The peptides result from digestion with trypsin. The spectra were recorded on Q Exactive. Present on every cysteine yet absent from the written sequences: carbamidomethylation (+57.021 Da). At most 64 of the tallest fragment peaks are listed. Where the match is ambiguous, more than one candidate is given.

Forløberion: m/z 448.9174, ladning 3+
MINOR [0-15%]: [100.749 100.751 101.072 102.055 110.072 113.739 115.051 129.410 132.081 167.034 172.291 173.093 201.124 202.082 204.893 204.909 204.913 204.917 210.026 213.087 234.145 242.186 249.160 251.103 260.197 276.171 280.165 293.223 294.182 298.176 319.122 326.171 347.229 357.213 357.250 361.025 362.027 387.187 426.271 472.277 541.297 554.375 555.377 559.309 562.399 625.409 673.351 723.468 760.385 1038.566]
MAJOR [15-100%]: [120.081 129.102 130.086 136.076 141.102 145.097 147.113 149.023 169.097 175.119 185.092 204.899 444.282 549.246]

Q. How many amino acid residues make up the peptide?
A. The peptide has 12 residues.

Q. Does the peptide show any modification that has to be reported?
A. No, nothing to report.

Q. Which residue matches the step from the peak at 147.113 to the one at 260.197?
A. gap=113.084; residue=leucine or isoleucine (L/I); residue mass=113.084

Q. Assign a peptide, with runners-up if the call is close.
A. LKETLSNDPSLK 99%

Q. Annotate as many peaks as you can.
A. 129.102 = y1-H2O | 444.282 = y4 | 147.113 = y1 | 130.086 = y1-NH3 | 347.229 = y3 | 472.277 = b4 | 298.176 = int PSL | 673.351 = y6 | 280.165 = int PSL-H2O | 242.186 = b2 | 760.385 = y7 | 260.197 = y2 | 559.309 = y5 | 102.055 = imm. E | 426.271 = y4-H2O | 541.297 = y5-H2O

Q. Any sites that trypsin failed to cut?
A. Yes, 1: after K2.

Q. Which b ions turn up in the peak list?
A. b2 and b4.

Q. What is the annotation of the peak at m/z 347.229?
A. Peak at m/z 347.229, assigned y3: the last 3 residues (SLK), charge 1+.

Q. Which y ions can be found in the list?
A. y1, y2, y3, y4, y5, y6 and y7.